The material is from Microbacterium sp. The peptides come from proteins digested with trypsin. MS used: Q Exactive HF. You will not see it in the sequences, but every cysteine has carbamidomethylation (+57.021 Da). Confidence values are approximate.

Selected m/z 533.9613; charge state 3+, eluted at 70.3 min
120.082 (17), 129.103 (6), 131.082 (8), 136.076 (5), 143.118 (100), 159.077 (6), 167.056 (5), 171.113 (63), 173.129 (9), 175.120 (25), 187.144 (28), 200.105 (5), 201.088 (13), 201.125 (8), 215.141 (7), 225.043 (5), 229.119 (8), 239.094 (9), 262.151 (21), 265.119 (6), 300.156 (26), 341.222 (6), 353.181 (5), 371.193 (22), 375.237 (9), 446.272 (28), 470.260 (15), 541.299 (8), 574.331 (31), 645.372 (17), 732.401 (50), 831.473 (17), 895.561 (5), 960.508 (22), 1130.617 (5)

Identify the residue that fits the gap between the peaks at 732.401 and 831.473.
gap=99.072; residue=valine (V); residue mass=99.068

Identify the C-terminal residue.
Arginine [R].

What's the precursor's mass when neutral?
1598.862 Da, found by subtracting 1.00728 from the m/z and multiplying the difference by 3.

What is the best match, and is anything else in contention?
AVEAVAVEVSAQALSR (0.99)

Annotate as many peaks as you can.
131.082 internal SA-CO | 143.118 a2 | 159.077 internal SA | 171.113 b2 | 173.129 internal LS-CO | 175.120 y1 | 200.105 internal AQ | 201.088 internal EA | 201.125 internal LS | 229.119 internal VE | 262.151 y2 | 300.156 b3 | 353.181 b4-H2O | 371.193 b4 | 375.237 y3 | 446.272 y4 | 470.260 b5 | 541.299 b6 | 574.331 y5 | 645.372 y6 | 732.401 y7 | 831.473 y8 | 960.508 y9 | 1130.617 y11

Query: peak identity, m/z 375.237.
Ion: y3. m/z: 375.237. Corresponds to the last 3 residues (LSR), charge 1+.